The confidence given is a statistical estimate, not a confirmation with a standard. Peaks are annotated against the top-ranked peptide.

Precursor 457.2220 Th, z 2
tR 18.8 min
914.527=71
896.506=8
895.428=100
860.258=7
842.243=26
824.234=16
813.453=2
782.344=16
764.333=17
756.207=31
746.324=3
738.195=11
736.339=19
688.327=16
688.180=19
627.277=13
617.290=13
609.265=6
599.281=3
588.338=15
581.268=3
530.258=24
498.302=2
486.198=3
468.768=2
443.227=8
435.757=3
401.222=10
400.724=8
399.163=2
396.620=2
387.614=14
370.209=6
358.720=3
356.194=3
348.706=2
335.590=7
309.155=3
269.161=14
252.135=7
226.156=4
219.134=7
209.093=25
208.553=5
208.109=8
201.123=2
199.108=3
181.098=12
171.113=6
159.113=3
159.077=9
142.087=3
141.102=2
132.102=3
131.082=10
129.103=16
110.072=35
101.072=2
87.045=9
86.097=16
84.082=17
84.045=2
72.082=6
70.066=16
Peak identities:
  132.10 y(1) +L
  269.16 y(2) +H
  356.19 y(3) +S
  443.23 y(4) +S
  530.26 y(5) +S
  617.29 y(6) +S
  688.33 y(7) +A
  782.34 b(8)
  599.28 y(6)-H2O
  208.11 b(2)-H2O
  209.09 b(2)-NH3
  627.28 b(7)-H2O
  764.33 b(8)-H2O
  101.07 a(1)
  399.16 internal SSSH
  70.07 imm P
  84.05 imm Q-NH3
  86.10 imm L/I
  110.07 imm H
First choice: QPASSSSHL
Match probability: 99%
Formula: C37H60N12O15
Precursor mass error: -0.7 ppm
Cleavages seen: 7 of 8
Protein match: Transcription factor 20 (TCF20, Q9UGU0)
Measured neutral mass: 912.429 Da
Residues whose order the peaks leave open: Q1-P2

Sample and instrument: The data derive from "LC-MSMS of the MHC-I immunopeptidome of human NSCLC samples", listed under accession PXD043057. In terms of species, the sample is from Homo sapiens. The sample: material: lung tumor tissue; clinical group: non-small cell lung carcinoma; extract: MHC class I immunoprecipitation (W6/32), eluted peptides. The peptides were analyzed without enzymatic digestion. Note that the instrument was orbitrap.